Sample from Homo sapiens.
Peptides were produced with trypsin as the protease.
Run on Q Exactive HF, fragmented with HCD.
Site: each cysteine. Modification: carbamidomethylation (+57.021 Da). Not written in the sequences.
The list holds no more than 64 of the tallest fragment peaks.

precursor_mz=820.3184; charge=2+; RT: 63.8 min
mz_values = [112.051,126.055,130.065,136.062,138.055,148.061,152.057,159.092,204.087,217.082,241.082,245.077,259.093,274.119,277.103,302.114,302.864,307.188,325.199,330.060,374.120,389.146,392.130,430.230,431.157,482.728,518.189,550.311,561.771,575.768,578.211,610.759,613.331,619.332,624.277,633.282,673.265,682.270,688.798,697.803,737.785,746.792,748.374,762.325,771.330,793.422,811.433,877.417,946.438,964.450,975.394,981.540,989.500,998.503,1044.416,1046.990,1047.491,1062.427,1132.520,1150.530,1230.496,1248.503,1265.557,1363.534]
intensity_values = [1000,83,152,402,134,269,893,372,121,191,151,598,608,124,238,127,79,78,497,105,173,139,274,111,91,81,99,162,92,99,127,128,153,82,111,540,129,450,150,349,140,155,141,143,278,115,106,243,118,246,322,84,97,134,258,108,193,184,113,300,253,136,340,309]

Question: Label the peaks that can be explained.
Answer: [(148.061, "y1"), (277.103, "y2"), (392.130, "y3"), (578.211, "y4"), (325.199, "b3"), (550.311, "b5"), (975.394, "b8"), (1062.427, "b9"), (1248.503, "b10"), (1363.534, "b11"), (682.270, "b11(2+)"), (746.792, "b12(2+)"), (259.093, "y2-H2O"), (374.120, "y3-H2O"), (307.188, "b3-H2O"), (619.332, "b6-H3PO4"), (748.374, "b7-H3PO4"), (877.417, "b8-H3PO4"), (964.450, "b9-H3PO4"), (1044.416, "b9-H2O"), (482.728, "b9-H3PO4(2+)"), (1150.530, "b10-H3PO4"), (1230.496, "b10-H2O"), (575.768, "b10-H3PO4(2+)"), (1265.557, "b11-H3PO4"), (633.282, "b11-H3PO4(2+)"), (673.265, "b11-H2O(2+)"), (697.803, "b12-H3PO4(2+)"), (737.785, "b12-H2O(2+)"), (771.330, "prec-H3PO4(2+)"), (217.082, "internal-ES"), (245.077, "internal-DE"), (274.119, "internal-SW"), (302.114, "internal-WD"), (389.146, "internal-SWD"), (431.157, "internal-WDE"), (518.189, "internal-ESWD"), (159.092, "imm W")]

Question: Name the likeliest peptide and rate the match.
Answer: {"APRPQS(ph)EESWDEE": "99%"}